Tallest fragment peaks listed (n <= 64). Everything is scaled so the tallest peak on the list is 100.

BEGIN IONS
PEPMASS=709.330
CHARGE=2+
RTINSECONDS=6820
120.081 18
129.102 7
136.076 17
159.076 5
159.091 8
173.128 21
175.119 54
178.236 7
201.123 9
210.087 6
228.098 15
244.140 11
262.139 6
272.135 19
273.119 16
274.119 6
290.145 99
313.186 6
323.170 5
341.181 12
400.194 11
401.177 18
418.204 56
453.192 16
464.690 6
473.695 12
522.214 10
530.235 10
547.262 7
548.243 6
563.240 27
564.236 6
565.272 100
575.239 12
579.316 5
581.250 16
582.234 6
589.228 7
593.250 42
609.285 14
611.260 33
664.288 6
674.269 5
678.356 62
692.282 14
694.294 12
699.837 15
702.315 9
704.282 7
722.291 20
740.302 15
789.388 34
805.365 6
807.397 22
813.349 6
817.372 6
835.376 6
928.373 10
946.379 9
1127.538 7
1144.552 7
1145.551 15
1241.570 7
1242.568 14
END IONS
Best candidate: ASSIIDELFQDR with an aluminium ion in place of three protons (+23.958 Da); the site is not settled (fairly high, 90%)
Protein: Clusterin (CLU, P10909)
Position in protein: 183-194
Taxon: Homo sapiens
Observed mass: 1416.645 Da
Explained peaks:
565.272  y4
290.145  y2
678.356  y5
418.204  y3
175.119  y1
593.250  b6-18
789.388  y6-18
611.260  b6
807.397  y6
173.128  SI-28 internal
722.291  b7-18
272.135  y2-18
120.081  imm F
401.177  y3-17
453.192  SIID[Cation:Al] internal
273.119  y2-17
228.098  b3-18
740.302  b7
473.695  y7^2+
341.181  b4-18
400.194  y3-18
928.373  y7-18
530.235  y8^2+
946.379  y7
201.123  SI internal
1241.570  y10-18
547.262  y4-18
464.690  y7-18^2+
548.243  y4-17
835.376  b8-18
159.076  b2

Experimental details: Organism: Homo sapiens. Conditions of this sample: material: annulus fibrosus; treatment: ex vivo explant culture with heavy arginine and lysine in hypoxia (1% oxygen); time: 7 days; medium: arginine- and lysine-free alpha-MEM with 10% dialysed FBS, Arg6 and Lys4. The protease here was trypsin. Tandem mass spectra were obtained on Orbitrap Fusion Lumos by means of HCD fragmentation.